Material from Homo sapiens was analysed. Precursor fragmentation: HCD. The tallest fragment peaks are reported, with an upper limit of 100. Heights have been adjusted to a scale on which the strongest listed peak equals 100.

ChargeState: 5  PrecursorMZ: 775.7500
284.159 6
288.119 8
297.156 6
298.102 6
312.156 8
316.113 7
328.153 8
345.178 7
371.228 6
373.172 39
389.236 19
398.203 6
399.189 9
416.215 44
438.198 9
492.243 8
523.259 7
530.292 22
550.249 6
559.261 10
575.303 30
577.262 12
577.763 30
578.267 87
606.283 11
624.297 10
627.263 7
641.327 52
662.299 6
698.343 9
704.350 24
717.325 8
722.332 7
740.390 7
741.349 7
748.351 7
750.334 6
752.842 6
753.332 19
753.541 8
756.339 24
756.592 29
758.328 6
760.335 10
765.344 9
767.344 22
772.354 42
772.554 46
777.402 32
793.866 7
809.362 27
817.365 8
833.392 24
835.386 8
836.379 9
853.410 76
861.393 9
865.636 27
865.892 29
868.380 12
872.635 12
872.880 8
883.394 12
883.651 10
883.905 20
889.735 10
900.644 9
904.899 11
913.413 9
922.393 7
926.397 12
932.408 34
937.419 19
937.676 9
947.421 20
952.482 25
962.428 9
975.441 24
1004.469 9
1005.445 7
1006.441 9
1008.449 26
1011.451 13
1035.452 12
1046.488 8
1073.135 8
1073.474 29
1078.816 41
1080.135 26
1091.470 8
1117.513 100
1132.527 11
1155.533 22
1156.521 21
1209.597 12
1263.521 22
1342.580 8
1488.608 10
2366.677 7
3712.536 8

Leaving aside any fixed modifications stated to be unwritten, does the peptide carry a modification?
No, none.

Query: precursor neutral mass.
A neutral mass of 3873.714 Da follows from (m/z − 1.00728) × 5.

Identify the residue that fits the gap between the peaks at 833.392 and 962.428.
Observed 129.036, residue mass 129.043, matched to glutamate (E).

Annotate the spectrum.
288.119 = TDA internal, 297.156 = APQ internal, 298.102 = EEG-H2O internal, 312.156 = b6-H2O^2, 316.113 = EEG internal, 328.153 = b3-NH3, 345.178 = b3, 371.228 = y3-H2O, 373.172 = EKD internal, 389.236 = y3, 398.203 = b4-H2O, 399.189 = b4-NH3, 416.215 = b4, 438.198 = PQPD internal, 575.303 = y5, 624.297 = b6-NH3, 641.327 = b6, 704.350 = y6, 717.325 = y18^3, 760.335 = y19^3, 772.354 = parent-NH3^5, 772.554 = parent-NH3^5 13C, 809.362 = y14-NH3^2, 833.392 = y7, 835.386 = b8-H2O, 836.379 = b8-NH3, 853.410 = b8, 932.408 = y23^3, 952.482 = b9, 962.428 = y8, 1011.451 = y17^2, 1073.474 = y9-H2O, 1078.816 = y27^3, 1091.470 = y9, 1209.597 = b11, 1263.521 = y11, 1488.608 = y13-H2O

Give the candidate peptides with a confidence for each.
1. KTDAPQPDVKEEEEEKEEEKDKGDEEEEGEEKL: 0.99

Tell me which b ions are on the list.
b3, b4, b6, b8, b9 and b11.

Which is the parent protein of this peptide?
Calnexin (CANX, P27824), residues 516 to 548.